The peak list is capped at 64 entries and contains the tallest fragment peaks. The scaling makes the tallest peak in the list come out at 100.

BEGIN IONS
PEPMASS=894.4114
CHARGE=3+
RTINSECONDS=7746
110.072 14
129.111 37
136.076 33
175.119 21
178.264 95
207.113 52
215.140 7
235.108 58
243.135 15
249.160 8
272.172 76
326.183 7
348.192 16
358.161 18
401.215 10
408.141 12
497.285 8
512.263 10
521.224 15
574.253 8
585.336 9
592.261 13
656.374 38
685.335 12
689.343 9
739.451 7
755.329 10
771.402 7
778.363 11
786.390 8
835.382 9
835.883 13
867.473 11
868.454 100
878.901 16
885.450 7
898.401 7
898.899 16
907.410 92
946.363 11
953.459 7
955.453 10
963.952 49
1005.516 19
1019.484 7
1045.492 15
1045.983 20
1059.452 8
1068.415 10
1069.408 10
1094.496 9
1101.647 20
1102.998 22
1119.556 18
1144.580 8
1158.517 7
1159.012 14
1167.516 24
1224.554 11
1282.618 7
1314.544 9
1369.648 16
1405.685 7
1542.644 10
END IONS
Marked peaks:
  175.119 y1
  272.172 y2
  401.215 y3
  585.336 y5
  656.374 y6
  771.402 y7
  868.454 y8
  1005.516 y9
  1119.556 y10
  1282.618 y11
  1369.648 y12
  685.335 y12++
  778.363 y14++
  835.382 y15++
  878.901 y16++
  907.410 y17++
  963.952 y18++
  1045.492 y19++
  1102.998 y20++
  1167.516 y21++
  235.108 b2
  348.192 b3
  592.261 b5
  755.329 b6
  898.401 y17-H2O++
  898.899 y17-NH3++
  1158.517 y21-H2O++
  1159.012 y21-NH3++
  574.253 b5-H2O
  207.113 a2
  215.140 int(IE-CO)
  243.135 int(IE)
  358.161 int(IED)
  408.141 int(EDY)
  521.224 int(YIED)
  110.072 H immonium
  136.076 Y immonium
  835.883 y15++ isotope
Candidate: AYIEDYLGSNADSYNHPN(deam)AAIEPR
Match confidence: 99%
Modifications: deamidation on N18
Molecular formula: C117H169N31O42
Calculated monoisotopic mass: 2680.2041 Da
Precursor error: +3.1 ppm
Explained intensity: 71%
Cleavages seen: 20 of 23
Protein: Probable sugar ABC transporter, substrate-binding protein (RHE_PC00103, Q2K1E9)
Position in protein: 464-487
Protein's organism: Rhizobium etli
Observed mass: 2680.212 Da
Stretches of unproven order: A1-Y2, A11-D12, A20-I21

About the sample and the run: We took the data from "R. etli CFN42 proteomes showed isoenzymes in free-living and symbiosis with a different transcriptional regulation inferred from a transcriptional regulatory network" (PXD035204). Derived from Rhizobium etli CFN 42. The proteins were cleaved with trypsin. Precursors were fragmented using HCD; instrument: LTQ.